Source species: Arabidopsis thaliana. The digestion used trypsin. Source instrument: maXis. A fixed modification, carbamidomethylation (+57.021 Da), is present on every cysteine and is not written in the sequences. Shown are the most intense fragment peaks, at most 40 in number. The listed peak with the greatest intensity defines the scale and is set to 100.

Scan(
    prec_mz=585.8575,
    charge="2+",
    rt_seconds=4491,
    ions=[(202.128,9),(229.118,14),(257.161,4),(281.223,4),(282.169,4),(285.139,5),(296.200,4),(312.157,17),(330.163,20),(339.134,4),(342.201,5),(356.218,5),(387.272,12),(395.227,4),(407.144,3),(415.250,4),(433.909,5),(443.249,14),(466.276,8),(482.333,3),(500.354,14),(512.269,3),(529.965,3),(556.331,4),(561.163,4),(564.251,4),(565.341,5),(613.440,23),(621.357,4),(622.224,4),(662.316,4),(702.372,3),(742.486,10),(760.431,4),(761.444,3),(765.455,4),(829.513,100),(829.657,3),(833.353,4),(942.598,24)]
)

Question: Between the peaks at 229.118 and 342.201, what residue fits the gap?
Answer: The spacing comes out at 113.083. That corresponds to leucine or isoleucine (L/I), residue mass 113.084.

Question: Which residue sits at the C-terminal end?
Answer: Arginine (R)

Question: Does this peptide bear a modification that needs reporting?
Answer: No, nothing to report.

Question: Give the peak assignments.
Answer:
- 387.27: y3 +IVR
- 500.35: y4 +L
- 613.44: y5 +L
- 742.49: y6 +E
- 829.51: y7 +S
- 942.60: y8 +I
- 229.12: b2 +DL
- 342.20: b3 +I
- 257.16: y2-NH3
- 312.16: internal-ISE-H2O
- 330.16: internal-ISE
- 356.22: internal-ELL
- 443.25: internal-LISE

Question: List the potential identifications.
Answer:
1. DLISELLIVR - confident